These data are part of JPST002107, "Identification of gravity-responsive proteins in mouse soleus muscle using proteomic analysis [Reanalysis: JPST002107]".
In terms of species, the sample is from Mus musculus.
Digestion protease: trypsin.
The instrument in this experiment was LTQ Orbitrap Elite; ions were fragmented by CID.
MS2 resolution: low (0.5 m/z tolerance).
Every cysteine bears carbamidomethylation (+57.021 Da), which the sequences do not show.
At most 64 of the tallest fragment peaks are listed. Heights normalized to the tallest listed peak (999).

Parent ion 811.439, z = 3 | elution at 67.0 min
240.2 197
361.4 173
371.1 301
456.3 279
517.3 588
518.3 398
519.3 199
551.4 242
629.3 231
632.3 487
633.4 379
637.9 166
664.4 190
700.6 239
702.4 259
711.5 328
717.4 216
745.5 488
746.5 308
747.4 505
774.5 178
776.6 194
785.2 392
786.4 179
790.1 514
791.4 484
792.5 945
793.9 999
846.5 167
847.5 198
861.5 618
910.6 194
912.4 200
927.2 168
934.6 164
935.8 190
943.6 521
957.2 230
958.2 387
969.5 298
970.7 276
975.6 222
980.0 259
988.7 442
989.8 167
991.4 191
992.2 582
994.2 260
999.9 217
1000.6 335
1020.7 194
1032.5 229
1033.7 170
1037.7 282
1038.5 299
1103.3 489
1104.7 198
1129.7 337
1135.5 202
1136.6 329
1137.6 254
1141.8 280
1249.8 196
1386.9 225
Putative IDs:
- QVASMTKPTTIIEK[Carbamyl]NGDTITIK | about even
Observed mass: 2431.295 Da
Labelled peaks: y3 (361.4); y7 (747.4); y8 (861.5); y9 (1032.5); y11^2+ (637.9); y20^2+ (1103.3); b5 (517.3); b18^2+ (980.0); y4-H2O (456.3); y9 isotope (1033.7)